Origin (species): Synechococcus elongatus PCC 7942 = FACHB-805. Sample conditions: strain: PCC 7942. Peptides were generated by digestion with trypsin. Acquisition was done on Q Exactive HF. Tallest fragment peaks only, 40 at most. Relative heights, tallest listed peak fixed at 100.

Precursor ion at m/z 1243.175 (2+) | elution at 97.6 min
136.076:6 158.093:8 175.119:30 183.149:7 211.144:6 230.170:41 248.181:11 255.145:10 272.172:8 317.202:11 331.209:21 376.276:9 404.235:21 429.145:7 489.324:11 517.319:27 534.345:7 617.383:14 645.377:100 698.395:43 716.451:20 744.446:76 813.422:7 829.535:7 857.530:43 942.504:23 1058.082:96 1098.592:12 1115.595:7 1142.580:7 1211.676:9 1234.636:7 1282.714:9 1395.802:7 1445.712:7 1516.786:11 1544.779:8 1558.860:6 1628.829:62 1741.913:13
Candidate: [+229.1629]-SSLQVIPLFETVEDLQNAPR (confident, 99%)
Chemical formula: C108[13C]4H182N27[15N]O35
Order taken from the database: P7-E10, T11-E13, L15-A18
Peak annotations: 158.093 (y1-NH3); 175.119 (y1); 183.149 (int(IP-CO)); 211.144 (int(IP)); 230.170 (intact tag); 255.145 (y2-NH3); 272.172 (y2); 317.202 (b1); 404.235 (b2); 489.324 (a3); 517.319 (b3); 617.383 (a4); 645.377 (b4); 698.395 (y6); 716.451 (a5); 744.446 (b5); 813.422 (y7); 829.535 (a6); 857.530 (b6); 1142.580 (y10); 1628.829 (y14); 1741.913 (y15)